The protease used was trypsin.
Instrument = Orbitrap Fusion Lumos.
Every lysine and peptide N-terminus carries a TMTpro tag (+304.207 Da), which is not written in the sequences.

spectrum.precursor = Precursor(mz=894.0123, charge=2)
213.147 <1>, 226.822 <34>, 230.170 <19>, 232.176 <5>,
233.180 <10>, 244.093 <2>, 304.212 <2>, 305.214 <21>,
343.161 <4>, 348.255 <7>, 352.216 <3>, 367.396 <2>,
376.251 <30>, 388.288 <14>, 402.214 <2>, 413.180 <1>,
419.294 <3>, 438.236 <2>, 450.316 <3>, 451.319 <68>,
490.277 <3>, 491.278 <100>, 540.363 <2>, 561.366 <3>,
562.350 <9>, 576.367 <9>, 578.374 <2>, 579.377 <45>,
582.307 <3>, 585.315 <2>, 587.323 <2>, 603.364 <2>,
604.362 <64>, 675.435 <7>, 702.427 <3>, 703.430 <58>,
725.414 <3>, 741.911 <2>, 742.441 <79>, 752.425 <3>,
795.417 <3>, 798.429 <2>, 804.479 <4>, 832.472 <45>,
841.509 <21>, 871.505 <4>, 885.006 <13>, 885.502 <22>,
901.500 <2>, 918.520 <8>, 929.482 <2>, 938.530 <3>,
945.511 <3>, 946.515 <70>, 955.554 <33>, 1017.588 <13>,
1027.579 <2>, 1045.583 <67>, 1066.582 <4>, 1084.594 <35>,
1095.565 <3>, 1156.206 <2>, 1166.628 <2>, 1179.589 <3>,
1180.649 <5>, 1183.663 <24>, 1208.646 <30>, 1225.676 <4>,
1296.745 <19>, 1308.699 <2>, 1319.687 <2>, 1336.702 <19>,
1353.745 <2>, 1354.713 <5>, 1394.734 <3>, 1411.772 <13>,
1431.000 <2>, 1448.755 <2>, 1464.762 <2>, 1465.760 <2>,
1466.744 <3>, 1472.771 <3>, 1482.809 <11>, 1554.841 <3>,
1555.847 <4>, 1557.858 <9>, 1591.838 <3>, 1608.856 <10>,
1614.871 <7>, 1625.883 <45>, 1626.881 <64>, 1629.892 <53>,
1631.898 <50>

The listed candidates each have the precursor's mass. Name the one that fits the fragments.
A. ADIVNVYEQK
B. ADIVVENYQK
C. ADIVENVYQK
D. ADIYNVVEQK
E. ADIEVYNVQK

Result: C, ADIVENVYQK. How many b and y ions match? 12 for A, 14 for B, 18 for C, 10 for D and 12 for E.

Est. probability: 99%
Fragment ions:
- y1, 451.319
- y2, 579.377
- y3, 742.441
- y4, 841.509
- y5, 955.554
- y6, 1084.594
- y7, 1183.663
- y8, 1296.745
- y9, 1411.772
- b1, 376.251
- b2, 491.278
- b3, 604.362
- b4, 703.430
- b5, 832.472
- b6, 946.515
- b7, 1045.583
- b8, 1208.646
- b9, 1336.702
- y2-H2O, 561.366
- y2-NH3, 562.350
- y3-NH3, 725.414
- y5-NH3, 938.530
- y6-H2O, 1066.582
- y7-NH3, 1166.628
- b6-NH3, 929.482
- b7-H2O, 1027.579
- b9-NH3, 1319.687
- a1, 348.255
- a3, 576.367
- a4, 675.435
- a5, 804.479
- a6, 918.520
- a7, 1017.588
- a8, 1180.649
- p-H2O²⁺, 885.006
- p-NH3²⁺, 885.502
- EN internal, 244.093
- VEN internal, 343.161
- cleaved tag, 305.214